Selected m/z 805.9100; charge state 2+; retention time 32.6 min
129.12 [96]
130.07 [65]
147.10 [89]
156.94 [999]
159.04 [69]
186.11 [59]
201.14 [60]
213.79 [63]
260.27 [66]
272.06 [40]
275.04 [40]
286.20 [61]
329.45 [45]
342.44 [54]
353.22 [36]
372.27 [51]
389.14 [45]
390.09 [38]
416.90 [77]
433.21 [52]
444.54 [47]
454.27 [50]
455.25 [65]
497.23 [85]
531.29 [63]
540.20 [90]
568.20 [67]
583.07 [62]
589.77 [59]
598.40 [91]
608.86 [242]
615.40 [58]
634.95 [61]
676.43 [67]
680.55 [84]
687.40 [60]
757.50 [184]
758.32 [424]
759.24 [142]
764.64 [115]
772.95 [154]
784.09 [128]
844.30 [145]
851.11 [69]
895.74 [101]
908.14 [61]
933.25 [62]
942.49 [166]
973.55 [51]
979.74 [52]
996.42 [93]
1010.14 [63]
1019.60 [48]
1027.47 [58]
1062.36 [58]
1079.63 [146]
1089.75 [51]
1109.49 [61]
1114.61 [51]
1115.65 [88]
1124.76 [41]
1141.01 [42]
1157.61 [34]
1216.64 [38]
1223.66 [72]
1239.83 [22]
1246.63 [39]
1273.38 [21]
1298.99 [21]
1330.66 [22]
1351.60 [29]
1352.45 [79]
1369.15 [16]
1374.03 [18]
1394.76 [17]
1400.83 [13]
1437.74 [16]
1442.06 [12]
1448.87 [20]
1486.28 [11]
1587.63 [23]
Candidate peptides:
#1 RQPDSEAPDLNQLK, 0.90
Modifications: none | Molecular formula: C67H111N21O25 | Theoretical neutral mass: 1609.8060 Da | Error: -0.3 ppm | Explained intensity: 13% | Bond coverage: 7 of 13 | Taxon: Mus musculus
Peaks accounted for: 129.12 -> a1 or y1-H2O; 147.10 -> y1; 260.27 -> y2; 497.23 -> b4; 598.40 -> y5-NH3; 615.40 -> y5; 996.42 -> b9; 1027.47 -> y9; 1109.49 -> b10; 1114.61 -> y10; 1223.66 -> b11; 1351.60 -> b12; 1437.74 -> y13-NH3

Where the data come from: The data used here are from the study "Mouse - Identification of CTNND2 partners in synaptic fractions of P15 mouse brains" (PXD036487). Source organism: Mus musculus. Sample details: strain: Swiss; material: brain synaptic membrane fraction; time: postnatal day 15. For digestion, trypsin was used. Instrument and fragmentation method: Orbitrap Fusion, HCD. Expect fragment mass errors of up to 0.5 m/z.